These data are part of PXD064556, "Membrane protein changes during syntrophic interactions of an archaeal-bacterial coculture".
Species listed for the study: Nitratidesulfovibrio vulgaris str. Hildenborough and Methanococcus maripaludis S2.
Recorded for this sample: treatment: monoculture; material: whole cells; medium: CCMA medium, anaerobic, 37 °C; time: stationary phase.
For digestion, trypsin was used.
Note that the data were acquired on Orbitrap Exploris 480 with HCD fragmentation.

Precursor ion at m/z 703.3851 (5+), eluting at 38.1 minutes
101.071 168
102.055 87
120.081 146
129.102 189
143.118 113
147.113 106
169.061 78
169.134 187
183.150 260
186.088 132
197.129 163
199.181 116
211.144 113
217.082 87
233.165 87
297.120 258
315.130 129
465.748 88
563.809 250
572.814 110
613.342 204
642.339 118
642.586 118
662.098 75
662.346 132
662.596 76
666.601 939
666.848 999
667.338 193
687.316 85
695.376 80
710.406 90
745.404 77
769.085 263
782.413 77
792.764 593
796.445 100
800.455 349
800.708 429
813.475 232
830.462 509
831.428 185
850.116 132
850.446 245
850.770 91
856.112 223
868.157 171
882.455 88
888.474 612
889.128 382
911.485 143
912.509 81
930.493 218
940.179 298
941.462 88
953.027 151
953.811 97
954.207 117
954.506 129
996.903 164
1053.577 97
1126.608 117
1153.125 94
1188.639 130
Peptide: EGQPIGISEILAAETVYKDSGKGEKVPEDVLLK (90%)
PTMs: none
Intensity explained: 30%
Backbone bonds with an ion: 11 of 32
Protein: Ribosome maturation protein SDO1 (MMP0250, Q6M0M0)
Location: 33-65
Taxon: Methanococcus maripaludis
Measured neutral mass: 3511.889 Da
Residues whose order the peaks leave open: E1-Q3, P4-I7, E14-V16, Y17-V26, P27-L32
Peak identities:
101.071: Imm-Q
102.055: a1
129.102: y1-H2O
147.113: y1
169.061: b2-H2O
297.120: b3-H2O
315.130: b3
695.376: b7
745.404: y20^3
769.085: y21^3
782.413: b8
792.764: y22^3
796.445: y7-NH3
813.475: y7
830.462: y23^3
868.157: y24^3
940.179: y26^3
953.027: y17^2
1153.125: y21^2
1188.639: y22^2